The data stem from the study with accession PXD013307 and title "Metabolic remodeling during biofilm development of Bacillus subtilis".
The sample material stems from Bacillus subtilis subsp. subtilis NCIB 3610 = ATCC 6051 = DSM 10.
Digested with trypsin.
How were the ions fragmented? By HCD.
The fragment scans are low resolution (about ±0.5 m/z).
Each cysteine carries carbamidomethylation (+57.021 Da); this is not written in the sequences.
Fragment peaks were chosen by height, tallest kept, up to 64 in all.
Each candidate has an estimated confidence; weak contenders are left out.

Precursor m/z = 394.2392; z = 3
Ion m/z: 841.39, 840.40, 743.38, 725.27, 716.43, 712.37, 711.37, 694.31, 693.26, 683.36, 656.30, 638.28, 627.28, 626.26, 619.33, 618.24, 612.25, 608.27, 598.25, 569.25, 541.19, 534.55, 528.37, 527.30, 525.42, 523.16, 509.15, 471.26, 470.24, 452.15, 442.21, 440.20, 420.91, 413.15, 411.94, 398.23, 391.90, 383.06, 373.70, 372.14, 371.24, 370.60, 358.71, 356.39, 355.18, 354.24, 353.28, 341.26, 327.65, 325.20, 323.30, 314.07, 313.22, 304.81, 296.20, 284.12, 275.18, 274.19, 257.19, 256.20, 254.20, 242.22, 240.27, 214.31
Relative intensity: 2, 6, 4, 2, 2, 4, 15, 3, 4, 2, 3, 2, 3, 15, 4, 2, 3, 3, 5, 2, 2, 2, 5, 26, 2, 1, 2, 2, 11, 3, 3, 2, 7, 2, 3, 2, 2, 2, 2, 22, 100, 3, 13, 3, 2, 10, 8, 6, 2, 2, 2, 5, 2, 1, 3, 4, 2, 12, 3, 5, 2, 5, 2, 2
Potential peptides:
  IKVPSEGVPVR (confidence 0.99)
Modifications: none | Calculated mass: 1179.6976 Da | Precursor error: -1.5 ppm | Explained intensity: 59% | Bonds covered: 8 of 10 | Protein: SpoIVD-associated factor A (safA, O32062) | Precursor neutral mass: 1179.696 Da | Stretches of unproven order: I1-K2, V10-R11
Ion assignments: 242.22 -> b2, 256.20 -> y2-H2O, 274.19 -> y2, 323.30 -> b3-H2O, 341.26 -> b3, 354.24 -> y3-NH3, 355.18 -> y3-NH3 M+1, 371.24 -> y3, 420.91 -> y8++, 470.24 -> y4, 471.26 -> y4 M+1, 527.30 -> y5, 528.37 -> y5 M+1, 656.30 -> y6, 711.37 -> b7, 712.37 -> b7 M+1, 743.38 -> y7, 840.40 -> y8, 841.39 -> y8 M+1